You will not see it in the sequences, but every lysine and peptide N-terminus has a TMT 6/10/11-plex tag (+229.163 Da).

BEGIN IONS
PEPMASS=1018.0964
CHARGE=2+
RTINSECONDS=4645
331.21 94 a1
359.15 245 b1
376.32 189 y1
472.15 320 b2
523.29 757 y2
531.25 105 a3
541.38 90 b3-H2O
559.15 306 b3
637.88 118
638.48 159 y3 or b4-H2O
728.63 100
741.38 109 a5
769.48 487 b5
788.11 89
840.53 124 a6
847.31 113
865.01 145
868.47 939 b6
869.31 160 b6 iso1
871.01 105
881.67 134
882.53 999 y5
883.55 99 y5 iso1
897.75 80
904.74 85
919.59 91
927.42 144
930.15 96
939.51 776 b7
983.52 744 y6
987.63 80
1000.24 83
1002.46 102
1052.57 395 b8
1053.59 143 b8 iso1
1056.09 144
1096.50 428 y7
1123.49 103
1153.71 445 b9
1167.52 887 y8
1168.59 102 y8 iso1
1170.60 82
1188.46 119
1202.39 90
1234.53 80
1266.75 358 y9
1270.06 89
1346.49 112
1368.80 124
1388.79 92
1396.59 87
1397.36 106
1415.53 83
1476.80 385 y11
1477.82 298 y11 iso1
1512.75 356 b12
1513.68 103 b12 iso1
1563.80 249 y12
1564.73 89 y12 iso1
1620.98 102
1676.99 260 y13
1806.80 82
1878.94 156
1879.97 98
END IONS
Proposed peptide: EISPLVAITPFDFK [very high, 99%]
Calculated monoisotopic mass: 2034.1807 Da
Backbone bonds with an ion: 10 of 13
From protein: Isoform 2 of HBS1-like protein (HBS1L, Q9Y450-2)
Protein positions: 600-613
Protein's organism: Homo sapiens

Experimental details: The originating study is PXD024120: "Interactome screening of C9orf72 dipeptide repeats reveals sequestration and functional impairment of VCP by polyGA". Organism(s): Homo sapiens. Experimental condition: strain: HEK293T; material: cells; extract: streptavidin pull-down of biotinylated proteins; mixed conditions: BioID2 alone, BioID2-polyGP, -polyGA, -polyPA, -polyGR, -polyPR, pools. Proteolytic enzyme: trypsin. Instrument used: Orbitrap Fusion Lumos. Fragmentation used: CID. Fragment masses are of low resolution, good to about 0.5 m/z.